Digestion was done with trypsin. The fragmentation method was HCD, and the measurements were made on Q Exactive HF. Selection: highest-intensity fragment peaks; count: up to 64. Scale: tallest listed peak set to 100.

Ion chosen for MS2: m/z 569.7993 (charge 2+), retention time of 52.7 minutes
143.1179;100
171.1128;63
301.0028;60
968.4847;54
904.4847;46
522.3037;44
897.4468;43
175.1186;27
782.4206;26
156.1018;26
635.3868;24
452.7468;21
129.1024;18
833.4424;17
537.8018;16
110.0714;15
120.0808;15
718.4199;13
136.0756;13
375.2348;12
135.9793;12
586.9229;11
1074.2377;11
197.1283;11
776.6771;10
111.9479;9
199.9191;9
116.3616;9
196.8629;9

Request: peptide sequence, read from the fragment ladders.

A precursor at m/z 569.7993 with charge 2+ means a neutral mass of 1137.584 Da.

y ions in order from the C-terminus, measured from water plus a proton (19.018):
y1 175.1186: +156.1008 = R
y 375.2348: +200.1162 = perhaps L/I + S, or T + V (order unknown)
y 522.3037: +147.0689 = F
y 635.3868: +113.0831 = L/I
y 782.4206: +147.0338 = M(+15.99)
y 897.4468: +115.0262 = D
y 968.4847: +71.0379 = A
Last y ion to whole peptide (MH+): 170.11 = perhaps A + V, or G + L/I (order unknown)

These singly charged ions give only part of the sequence: <gap 170.11>ADM(+15.99)LF<gap 200.1162>R. Leu and Ile weigh the same, so both are written L.

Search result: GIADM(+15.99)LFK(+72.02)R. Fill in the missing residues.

170.11 Da is GI, whose residues add up to 170.106.
200.1162 Da is K(+72.02), whose residues add up to 200.116.
Total: 1137.585 Da calculated, 1137.584 Da from the precursor.

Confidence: 90%
Fragment annotation:
143.1179 a(2)
171.1128 b(2)
968.4847 y(7)
904.4847 y(7)-64
522.3037 y(3)
897.4468 y(6)
175.1186 y(1)
782.4206 y(5)
635.3868 y(4)
537.8018 parent-64^2+
120.0808 imm. F
718.4199 y(5)-64
375.2348 y(2)